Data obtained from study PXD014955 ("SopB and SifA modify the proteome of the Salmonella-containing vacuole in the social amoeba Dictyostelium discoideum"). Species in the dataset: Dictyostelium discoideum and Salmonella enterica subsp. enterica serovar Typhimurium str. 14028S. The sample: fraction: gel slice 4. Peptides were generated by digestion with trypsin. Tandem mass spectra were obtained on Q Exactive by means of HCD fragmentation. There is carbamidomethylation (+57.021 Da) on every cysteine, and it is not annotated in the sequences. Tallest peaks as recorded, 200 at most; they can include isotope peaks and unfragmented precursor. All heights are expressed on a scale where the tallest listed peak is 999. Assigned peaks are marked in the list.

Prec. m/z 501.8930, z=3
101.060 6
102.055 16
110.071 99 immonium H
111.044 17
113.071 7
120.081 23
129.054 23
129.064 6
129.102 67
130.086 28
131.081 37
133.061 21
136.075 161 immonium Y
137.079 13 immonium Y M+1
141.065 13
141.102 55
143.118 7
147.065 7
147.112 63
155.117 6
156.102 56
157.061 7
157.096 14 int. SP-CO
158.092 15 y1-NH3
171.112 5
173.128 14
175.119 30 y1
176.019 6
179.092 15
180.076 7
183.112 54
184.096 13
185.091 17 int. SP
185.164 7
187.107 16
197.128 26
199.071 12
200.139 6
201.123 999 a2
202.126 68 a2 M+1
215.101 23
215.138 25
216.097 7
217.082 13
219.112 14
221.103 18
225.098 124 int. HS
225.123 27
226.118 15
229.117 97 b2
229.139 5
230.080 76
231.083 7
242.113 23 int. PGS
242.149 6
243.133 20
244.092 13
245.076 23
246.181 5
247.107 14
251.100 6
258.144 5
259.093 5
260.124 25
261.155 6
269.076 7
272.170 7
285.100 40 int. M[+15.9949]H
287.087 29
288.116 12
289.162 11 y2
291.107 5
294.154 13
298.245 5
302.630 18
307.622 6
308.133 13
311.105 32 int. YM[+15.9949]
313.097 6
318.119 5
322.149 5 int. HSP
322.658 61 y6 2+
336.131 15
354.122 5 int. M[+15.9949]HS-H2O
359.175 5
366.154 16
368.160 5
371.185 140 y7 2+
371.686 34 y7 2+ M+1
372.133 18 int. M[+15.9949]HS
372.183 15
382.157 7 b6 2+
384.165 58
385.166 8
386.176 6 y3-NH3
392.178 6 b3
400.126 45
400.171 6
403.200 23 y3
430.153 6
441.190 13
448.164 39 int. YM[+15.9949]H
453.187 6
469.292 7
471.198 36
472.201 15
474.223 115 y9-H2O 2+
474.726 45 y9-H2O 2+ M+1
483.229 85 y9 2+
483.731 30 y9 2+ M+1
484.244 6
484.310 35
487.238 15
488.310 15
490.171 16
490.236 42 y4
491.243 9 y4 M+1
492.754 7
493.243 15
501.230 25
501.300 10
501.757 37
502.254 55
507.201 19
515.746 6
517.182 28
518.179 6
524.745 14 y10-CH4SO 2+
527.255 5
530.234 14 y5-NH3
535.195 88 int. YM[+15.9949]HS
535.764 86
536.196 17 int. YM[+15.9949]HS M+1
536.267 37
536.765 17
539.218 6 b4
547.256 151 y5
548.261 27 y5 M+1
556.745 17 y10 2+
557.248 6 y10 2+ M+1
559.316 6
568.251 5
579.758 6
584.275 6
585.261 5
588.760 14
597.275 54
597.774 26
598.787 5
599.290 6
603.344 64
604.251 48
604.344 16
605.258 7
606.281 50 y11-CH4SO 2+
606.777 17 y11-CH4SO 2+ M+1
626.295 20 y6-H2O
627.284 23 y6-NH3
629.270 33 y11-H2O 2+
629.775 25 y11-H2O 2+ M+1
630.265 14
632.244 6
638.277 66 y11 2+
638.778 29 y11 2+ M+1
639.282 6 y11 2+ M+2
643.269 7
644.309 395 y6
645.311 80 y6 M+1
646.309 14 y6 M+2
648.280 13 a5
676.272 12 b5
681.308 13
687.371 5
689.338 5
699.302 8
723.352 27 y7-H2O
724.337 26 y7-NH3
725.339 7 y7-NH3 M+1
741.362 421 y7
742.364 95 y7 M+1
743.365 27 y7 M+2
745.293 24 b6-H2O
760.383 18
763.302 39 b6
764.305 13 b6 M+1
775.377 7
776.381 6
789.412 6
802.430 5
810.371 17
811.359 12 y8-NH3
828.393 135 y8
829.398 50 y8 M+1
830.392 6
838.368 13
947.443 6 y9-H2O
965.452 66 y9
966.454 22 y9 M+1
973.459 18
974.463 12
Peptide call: DIYM[+15.9949]HSPPGSNNR [almost certain, 99%]
Matched intensity: 67% | Backbone bonds with an ion: 11 of 12 | Species: Dictyostelium discoideum | Observed mass: 1502.657 Da | Peptide ends: one end was not made by the enzyme